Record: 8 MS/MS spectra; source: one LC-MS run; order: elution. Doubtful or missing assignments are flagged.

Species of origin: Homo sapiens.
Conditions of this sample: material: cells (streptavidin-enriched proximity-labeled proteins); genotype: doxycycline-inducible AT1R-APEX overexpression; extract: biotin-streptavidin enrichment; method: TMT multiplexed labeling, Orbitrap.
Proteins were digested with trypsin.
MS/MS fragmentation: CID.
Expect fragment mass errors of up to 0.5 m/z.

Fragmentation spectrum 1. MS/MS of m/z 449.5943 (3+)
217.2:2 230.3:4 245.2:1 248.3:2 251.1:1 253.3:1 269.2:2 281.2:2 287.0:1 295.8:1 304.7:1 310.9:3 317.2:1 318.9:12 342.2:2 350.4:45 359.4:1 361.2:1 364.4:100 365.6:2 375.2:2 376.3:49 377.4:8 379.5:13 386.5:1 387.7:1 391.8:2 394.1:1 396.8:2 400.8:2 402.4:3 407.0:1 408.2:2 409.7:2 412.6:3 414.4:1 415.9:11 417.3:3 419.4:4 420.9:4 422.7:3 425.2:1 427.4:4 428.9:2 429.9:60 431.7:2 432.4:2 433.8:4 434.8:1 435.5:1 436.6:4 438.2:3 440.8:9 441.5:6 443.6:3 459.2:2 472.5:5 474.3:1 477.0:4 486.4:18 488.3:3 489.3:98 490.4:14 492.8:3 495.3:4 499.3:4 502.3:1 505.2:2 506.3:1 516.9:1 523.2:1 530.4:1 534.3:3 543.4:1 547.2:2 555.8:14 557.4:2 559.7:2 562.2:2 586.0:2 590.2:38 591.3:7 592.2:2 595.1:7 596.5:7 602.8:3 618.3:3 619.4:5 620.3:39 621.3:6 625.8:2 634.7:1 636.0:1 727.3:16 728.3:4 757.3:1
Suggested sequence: [TMT6plex]-SIC[Carbamidomethyl]HMLK[TMT6plex]
Reliability: very strong
Theoretical neutral mass: 1345.7616 Da; From protein: Peripheral plasma membrane protein CASK (CASK, O14936); Protein's organism: Homo sapiens; Specificity: one end was not made by the enzyme
Peaks accounted for:
  376.3 y_1
  489.3 y_2
  620.3 y_3
  379.5 y_4++
  590.2 b_3
  727.3 b_4
  364.4 b_4++
  429.9 b_5++
  486.4 b_6++
  377.4 y_1 isotope
  490.4 y_2 isotope
  591.3 b_3 isotope
  621.3 y_3 isotope
  728.3 b_4 isotope

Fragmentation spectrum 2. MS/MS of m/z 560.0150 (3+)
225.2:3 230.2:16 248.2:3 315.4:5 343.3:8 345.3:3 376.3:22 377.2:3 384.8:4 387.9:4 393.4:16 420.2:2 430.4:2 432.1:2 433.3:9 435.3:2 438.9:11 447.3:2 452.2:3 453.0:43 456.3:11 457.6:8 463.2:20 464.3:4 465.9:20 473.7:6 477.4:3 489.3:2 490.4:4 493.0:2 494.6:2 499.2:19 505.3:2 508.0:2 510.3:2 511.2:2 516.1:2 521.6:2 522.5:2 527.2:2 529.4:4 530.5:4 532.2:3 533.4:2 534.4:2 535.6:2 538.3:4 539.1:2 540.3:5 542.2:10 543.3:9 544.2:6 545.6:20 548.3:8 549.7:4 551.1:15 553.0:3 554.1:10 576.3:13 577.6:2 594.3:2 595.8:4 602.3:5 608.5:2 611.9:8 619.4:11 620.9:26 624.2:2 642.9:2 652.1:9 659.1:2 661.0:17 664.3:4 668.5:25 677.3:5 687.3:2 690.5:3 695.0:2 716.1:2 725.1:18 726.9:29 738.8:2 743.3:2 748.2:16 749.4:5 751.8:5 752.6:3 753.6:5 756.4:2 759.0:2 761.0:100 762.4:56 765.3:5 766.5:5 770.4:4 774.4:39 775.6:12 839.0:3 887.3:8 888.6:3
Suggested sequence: [TMT6plex]-LLYERPTLSK[TMT6plex]
Reliability: very strong
Theoretical neutral mass: 1677.0231 Da; From protein: Biotinidase (BTD, P43251); Protein's organism: Homo sapiens; Specificity: one end was not made by the enzyme
Peaks accounted for:
  376.3 y_1
  463.2 y_2
  576.3 y_3
  677.3 y_4
  774.4 y_5
  465.9 y_6++
  611.9 y_8++
  668.5 y_9++
  343.3 b_1
  456.3 b_2
  619.4 b_3
  748.2 b_4
  453.0 b_5++
  652.1 b_9++
  554.1 precursor-H2O+++
  377.2 y_1 isotope
  464.3 y_2 isotope
  749.4 b_4 isotope

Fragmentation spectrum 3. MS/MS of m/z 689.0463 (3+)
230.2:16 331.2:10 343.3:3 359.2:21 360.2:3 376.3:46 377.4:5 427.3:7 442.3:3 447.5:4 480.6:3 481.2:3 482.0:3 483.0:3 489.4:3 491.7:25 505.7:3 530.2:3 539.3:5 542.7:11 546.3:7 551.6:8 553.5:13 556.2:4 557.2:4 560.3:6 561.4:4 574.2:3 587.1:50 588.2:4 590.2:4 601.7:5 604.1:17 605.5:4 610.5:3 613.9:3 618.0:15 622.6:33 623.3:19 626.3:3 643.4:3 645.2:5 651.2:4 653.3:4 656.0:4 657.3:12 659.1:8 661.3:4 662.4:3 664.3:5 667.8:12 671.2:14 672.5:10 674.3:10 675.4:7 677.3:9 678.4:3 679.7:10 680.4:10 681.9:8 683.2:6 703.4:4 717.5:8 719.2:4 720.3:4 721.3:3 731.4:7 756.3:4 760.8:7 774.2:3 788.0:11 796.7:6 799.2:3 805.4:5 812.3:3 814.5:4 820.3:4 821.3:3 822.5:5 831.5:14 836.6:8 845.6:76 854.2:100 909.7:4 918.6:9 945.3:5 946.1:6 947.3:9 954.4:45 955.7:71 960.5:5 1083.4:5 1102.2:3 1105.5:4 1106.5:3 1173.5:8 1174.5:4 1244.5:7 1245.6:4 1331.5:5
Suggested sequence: [TMT6plex]-EPTQAVVEEQVLDK[TMT6plex] and a sodium ion in place of a proton (+21.982 Da), position not fixed by the fragments
Reliability: strong
From protein: Band 4.1-like protein 2 (EPB41L2, O43491); Protein's organism: Homo sapiens
Peaks accounted for:
  376.3 y_1
  703.4 y_4
  831.5 y_5
  960.5 y_6
  805.4 y_12++
  854.2 y_13++
  359.2 b_1
  557.2 b_3
  756.3 b_5
  954.4 b_7
  1105.5 b_8
  553.5 b_8++
  618.0 b_9++
  788.0 b_12++
  845.6 b_13++
  539.3 b_3-H2O
  836.6 b_13-H2O++
  331.2 a_1
  657.3 a_4
  681.9 b_10++ or y_10-H2O++
  360.2 b_1 isotope
  377.4 y_1 isotope
  1106.5 b_8 isotope

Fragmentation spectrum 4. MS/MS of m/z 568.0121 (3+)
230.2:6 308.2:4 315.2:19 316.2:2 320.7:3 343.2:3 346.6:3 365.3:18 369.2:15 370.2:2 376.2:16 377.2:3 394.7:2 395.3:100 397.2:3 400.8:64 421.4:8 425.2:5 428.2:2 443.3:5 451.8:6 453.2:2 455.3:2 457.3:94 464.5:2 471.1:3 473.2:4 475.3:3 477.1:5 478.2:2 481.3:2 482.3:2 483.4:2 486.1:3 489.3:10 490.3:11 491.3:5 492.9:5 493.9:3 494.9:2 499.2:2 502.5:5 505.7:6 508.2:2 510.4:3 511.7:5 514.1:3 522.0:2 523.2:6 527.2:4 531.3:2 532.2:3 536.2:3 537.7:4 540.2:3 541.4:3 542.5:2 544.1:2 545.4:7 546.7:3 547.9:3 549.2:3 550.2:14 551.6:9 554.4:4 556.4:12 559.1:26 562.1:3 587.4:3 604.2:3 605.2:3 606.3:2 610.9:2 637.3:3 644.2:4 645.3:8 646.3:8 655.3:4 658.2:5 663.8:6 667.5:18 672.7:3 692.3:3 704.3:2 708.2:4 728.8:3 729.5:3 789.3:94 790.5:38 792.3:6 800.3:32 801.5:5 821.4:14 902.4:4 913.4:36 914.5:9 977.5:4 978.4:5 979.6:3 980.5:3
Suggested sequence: [TMT6plex]-AAAASGAAIPPLIPPR
Reliability: very strong
Theoretical neutral mass: 1701.0140 Da; From protein: Insulin receptor substrate 4 (IRS4, O14654); Protein's organism: Homo sapiens; Specificity: one end was not made by the enzyme
Peaks accounted for:
  369.2 y_3
  482.3 y_4
  789.3 y_7
  395.3 y_7++
  551.6 y_11++
  365.3 b_7++
  800.3 b_8
  400.8 b_8++
  913.4 b_9
  457.3 b_9++
  667.5 b_13++
  370.2 y_3 isotope
  790.5 y_7 isotope
  801.5 b_8 isotope
  914.5 b_9 isotope

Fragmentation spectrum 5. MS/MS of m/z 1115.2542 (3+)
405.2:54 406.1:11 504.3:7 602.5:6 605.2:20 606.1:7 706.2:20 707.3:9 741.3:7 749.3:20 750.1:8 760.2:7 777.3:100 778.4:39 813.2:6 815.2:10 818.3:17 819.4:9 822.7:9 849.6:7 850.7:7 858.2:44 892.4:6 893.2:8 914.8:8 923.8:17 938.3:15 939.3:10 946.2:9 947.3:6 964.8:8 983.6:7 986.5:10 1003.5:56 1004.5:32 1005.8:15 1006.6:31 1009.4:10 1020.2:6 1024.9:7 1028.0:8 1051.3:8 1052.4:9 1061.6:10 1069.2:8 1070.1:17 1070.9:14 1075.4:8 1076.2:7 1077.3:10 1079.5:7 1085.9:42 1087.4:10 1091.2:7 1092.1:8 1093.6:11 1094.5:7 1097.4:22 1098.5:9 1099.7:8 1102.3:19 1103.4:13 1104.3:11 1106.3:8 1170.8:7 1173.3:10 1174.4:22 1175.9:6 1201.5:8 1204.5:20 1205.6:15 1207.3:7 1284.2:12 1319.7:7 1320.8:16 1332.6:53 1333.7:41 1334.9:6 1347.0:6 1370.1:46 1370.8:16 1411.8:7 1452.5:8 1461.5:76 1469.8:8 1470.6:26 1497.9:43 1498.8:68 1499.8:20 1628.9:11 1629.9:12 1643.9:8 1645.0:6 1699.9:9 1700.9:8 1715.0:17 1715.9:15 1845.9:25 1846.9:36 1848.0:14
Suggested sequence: [TMT6plex]-ESFLAPSSGVQPTLAMPNIAVGQN[Deamidated]VTVTER
Reliability: very weak
Competing matches: [TMT6plex]-ESFLAPSSGVQPTLAMPNIAVGQ[Deamidated]NVTVTER (very weak); [TMT6plex]-ESFLAPSSGVQPTLAMPN[Deamidated]IAVGQNVTVTER (very weak); [TMT6plex]-ESFLAPSSGVQ[Deamidated]PTLAMPNIAVGQNVTVTER (very weak)
The site of the modification is ambiguous.
Peaks accounted for (top candidate):
  405.2 y_3
  504.3 y_4
  605.2 y_5
  1174.4 y_11
  1498.8 y_14
  750.1 y_14++
  1629.9 y_15
  815.2 y_15++
  850.7 y_16++
  1006.6 y_19++
  1284.2 y_25++
  1319.7 y_26++
  706.2 b_4
  777.3 b_5
  1204.5 b_10
  1332.6 b_11
  1643.9 b_14
  1715.0 b_15
  858.2 b_15++
  1845.9 b_16
  923.8 b_16++
  1085.9 b_19++
  1170.8 b_21++
  1320.8 b_24++
  1370.1 b_25++
  1470.6 b_27++
  986.5 y_9-H2O
  1061.6 y_20-H2O++
  1087.4 b_9-H2O
  1461.5 b_27-H2O++
  749.3 a_5
  406.1 y_3 isotope
  606.1 y_5 isotope
  707.3 b_4 isotope
  778.4 b_5 isotope
  1205.6 b_10 isotope
  1333.7 b_11 isotope
  1499.8 y_14 isotope
  1645.0 b_14 isotope
  1715.9 b_15 isotope
  1846.9 b_16 isotope

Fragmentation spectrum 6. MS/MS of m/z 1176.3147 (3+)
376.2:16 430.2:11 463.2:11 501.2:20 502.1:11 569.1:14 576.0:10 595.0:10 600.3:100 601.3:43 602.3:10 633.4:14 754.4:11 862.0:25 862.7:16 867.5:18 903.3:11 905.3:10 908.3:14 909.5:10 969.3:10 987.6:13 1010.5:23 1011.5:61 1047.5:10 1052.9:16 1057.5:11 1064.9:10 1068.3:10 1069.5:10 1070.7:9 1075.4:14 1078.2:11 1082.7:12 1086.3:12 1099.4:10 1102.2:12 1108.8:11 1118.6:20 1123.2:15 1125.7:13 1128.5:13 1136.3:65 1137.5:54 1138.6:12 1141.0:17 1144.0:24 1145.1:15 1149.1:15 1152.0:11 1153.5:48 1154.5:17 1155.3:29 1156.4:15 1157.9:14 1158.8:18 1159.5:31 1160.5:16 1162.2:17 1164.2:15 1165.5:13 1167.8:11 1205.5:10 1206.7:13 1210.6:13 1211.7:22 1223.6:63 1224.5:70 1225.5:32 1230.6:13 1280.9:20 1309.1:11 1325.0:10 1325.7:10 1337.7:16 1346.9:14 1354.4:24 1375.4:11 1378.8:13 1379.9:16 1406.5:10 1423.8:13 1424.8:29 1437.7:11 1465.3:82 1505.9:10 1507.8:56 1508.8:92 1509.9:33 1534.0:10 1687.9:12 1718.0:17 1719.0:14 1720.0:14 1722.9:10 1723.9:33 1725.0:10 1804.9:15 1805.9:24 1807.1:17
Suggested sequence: [TMT6plex]-SLAVPGLTGGAGPAEPLSPAMSISPQATYLSK[TMT6plex]
Reliability: very strong
Theoretical neutral mass: 3525.9159 Da; From protein: NHS-like protein 3 (NHSL3, Q9P206); Protein's organism: Homo sapiens; Specificity: one end was not made by the enzyme
Peaks accounted for:
  376.2 y_1
  463.2 y_2
  1136.3 y_8
  1223.6 y_9
  1423.8 y_11
  1722.9 y_14
  862.0 y_14++
  1010.5 y_17++
  1075.4 y_18++
  1159.5 y_20++
  430.2 b_2
  501.2 b_3
  600.3 b_4
  754.4 b_6
  867.5 b_7
  1082.7 b_10
  1153.5 b_11
  1210.6 b_12
  1507.8 b_15
  1718.0 b_17
  1804.9 b_18
  903.3 b_18++
  1118.6 y_8-H2O
  601.3 b_4 isotope
  1137.5 y_8 isotope
  1154.5 b_11 isotope
  1719.0 b_17 isotope

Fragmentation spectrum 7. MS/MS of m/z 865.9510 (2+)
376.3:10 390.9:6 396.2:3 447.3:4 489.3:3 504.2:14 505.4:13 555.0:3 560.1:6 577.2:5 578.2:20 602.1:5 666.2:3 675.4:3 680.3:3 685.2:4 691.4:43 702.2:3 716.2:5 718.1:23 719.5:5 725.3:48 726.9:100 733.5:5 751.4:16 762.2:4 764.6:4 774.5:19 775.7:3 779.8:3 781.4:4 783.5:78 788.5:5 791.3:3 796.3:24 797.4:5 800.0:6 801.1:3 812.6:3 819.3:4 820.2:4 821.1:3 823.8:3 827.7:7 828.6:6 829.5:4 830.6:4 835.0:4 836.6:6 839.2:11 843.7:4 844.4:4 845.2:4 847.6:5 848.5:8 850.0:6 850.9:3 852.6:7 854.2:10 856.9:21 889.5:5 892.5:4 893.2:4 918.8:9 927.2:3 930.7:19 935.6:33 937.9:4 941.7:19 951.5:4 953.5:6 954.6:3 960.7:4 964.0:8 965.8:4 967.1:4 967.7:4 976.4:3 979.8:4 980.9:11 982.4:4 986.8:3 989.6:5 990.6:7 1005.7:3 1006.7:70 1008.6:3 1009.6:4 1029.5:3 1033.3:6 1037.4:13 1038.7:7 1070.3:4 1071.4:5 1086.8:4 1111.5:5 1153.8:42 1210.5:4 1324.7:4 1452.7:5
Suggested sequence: [TMT6plex]-AYSEALAAFGNGALF
Reliability: very strong
Theoretical neutral mass: 1729.8878 Da; From protein: Pyruvate carboxylase, mitochondrial (PC, P11498); Protein's organism: Homo sapiens; Specificity: one end was not made by the enzyme
Peaks accounted for:
  578.2 y_6
  725.3 y_7
  796.3 y_8
  680.3 b_4
  751.4 b_5
  935.6 b_7
  1006.7 b_8
  1153.8 b_9
  1210.5 b_10
  1324.7 b_11
  1452.7 b_13
  504.2 y_5-NH3
  733.5 b_5-H2O
  836.6 a_6
  856.9 precursor-H2O++
  797.4 y_8 isotope

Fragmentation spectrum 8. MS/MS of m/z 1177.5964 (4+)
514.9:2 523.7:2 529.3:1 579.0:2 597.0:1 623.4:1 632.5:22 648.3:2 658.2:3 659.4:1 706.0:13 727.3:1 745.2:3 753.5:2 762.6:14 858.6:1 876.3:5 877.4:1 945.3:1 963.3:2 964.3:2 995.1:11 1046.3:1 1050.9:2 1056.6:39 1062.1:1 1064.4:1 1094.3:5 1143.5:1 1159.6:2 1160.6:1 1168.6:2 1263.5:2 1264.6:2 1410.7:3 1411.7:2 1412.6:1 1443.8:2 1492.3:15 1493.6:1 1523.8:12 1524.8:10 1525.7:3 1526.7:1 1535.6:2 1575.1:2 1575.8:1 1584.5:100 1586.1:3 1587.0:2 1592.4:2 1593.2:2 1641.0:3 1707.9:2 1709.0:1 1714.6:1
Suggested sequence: [TMT6plex]-LWESMSTQAFLPSPPLPSDM[Oxidation]LTYTELVLDDQGQLVHMNR as its M+2 isotope
Reliability: weak
Competing matches: [TMT6plex]-LWESMSTQAFLPSPPLPSDMLTYTELVLDDQGQLVHM[Oxidation]NR as its M+2 isotope (very weak); [TMT6plex]-LWESMSTQAFLPSPPLPSDM[Oxidation]LTYTELVLDDQGQLVHMN[Deamidated]R as its M+1 isotope (very weak)
From protein: Acetyl-CoA carboxylase 1 (ACACA, Q13085); Protein's organism: Homo sapiens
Peaks accounted for (top candidate):
  658.2 b_3
  745.2 b_4
  876.3 b_5
  1263.5 b_9
  632.5 b_9++
  1410.7 b_10
  706.0 b_10++
  1523.8 b_11
  1056.6 b_17++
  1641.0 b_27++
  762.6 b_11++ or y_13++
  659.4 b_3 isotope
  877.4 b_5 isotope
  1264.6 b_9 isotope
  1411.7 b_10 isotope